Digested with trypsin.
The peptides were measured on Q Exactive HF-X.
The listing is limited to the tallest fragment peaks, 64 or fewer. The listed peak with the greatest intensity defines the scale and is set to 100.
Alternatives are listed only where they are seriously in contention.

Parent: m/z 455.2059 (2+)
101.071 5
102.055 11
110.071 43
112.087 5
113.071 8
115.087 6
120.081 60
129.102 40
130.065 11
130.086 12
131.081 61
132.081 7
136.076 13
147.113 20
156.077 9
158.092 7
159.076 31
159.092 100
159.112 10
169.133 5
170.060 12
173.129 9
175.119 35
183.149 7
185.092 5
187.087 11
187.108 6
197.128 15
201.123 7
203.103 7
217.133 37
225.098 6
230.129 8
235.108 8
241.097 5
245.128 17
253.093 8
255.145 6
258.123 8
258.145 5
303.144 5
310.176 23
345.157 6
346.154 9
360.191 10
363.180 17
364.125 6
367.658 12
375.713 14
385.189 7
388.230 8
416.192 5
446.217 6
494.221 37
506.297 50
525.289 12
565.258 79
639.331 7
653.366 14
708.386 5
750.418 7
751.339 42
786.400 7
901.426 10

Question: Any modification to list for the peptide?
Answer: No modifications to list.

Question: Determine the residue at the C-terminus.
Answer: Arginine, R.

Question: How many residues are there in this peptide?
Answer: 8 residues long.

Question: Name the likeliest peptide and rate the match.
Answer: SAWAMGMR (confidence 0.99)

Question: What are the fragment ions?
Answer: 175.119: y1; 363.180: y3; 494.221: y4; 565.258: y5; 751.339: y6; 159.076: b2; 345.157: b3; 416.192: b4; 158.092: y1-NH3; 346.154: y3-NH3; 367.658: y6-NH3²⁺; 131.081: a2; 230.129: internal AW-CO; 258.123: internal AW; 112.087: Imm-R-NH3; 159.092: Imm-W

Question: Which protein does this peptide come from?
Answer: Pantetheinase (VNN1, O95497, Homo sapiens), residues 252 to 259.

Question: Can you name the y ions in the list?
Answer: y1, y3, y4, y5 and y6.

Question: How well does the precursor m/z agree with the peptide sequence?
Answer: Computed m/z 455.2071, giving -2.7 ppm error.